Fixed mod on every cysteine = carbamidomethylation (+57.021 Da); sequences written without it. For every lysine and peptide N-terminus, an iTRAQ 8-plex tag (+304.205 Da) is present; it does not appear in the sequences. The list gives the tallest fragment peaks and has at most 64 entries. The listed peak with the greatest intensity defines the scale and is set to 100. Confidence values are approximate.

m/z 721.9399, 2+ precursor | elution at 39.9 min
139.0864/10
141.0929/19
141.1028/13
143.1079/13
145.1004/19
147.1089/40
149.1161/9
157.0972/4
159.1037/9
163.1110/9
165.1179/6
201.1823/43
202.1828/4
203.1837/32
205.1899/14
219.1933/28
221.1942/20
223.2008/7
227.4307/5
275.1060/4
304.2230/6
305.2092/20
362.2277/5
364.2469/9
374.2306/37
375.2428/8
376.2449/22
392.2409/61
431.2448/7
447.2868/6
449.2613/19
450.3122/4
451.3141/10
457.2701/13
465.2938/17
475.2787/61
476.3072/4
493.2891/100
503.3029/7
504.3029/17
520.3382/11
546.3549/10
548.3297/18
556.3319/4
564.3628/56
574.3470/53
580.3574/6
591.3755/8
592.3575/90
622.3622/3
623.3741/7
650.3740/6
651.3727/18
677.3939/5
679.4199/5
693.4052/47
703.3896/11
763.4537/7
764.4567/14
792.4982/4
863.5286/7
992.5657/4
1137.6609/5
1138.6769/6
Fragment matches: 451.31 [y1+], 580.36 [y2+], 679.42 [y3+], 792.50 [y4+], 376.24 [b1+], 504.30 [b2+], 651.37 [b3+], 764.46 [b4+], 863.53 [b5+], 992.57 [b6+], 476.31 [a2+], 623.37 [a3+], 305.21 [intact tag]
Best hit: AQFLVEK (0.90)
Error: -7.0 ppm; Matched intensity: 12%; Cleavages seen: 6 of 6; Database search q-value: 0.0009; Observed mass: 1441.865 Da; Order taken from the database: none

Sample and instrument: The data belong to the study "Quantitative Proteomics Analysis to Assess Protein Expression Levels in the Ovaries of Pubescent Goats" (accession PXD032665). Derived from Capra hircus. Enzymatic digestion was performed using trypsin. MS/MS acquired on Q Exactive HF.